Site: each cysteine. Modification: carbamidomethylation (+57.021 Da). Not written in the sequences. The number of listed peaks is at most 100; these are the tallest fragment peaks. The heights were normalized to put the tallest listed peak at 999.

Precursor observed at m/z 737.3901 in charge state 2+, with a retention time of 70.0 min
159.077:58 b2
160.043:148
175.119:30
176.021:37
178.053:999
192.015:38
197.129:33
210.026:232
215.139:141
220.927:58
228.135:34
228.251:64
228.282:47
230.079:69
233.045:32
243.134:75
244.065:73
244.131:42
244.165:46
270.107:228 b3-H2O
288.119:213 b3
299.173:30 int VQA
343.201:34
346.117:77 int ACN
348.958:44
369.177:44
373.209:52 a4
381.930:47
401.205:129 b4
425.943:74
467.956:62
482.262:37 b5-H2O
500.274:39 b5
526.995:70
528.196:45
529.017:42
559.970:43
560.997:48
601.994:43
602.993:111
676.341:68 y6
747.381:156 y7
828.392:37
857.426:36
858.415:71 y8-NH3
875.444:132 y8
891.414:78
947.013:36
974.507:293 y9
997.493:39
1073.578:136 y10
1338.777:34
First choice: GTEIVVQACNALAK
Reliability: 0.99
Runners-up: -
Monoisotopic mass: 1472.7657 Da | Precursor error: -0.0 ppm | Share of listed intensity explained: 35% | Bonds covered: 7 of 13 | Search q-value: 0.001 | Order not fixed by the main ion series: G1-T2, C9-K14

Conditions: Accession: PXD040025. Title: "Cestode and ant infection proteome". Sample source (organism): Temnothorax nylanderi. For digestion, trypsin was used. Fragmentation by HCD; spectra measured on Q Exactive HF.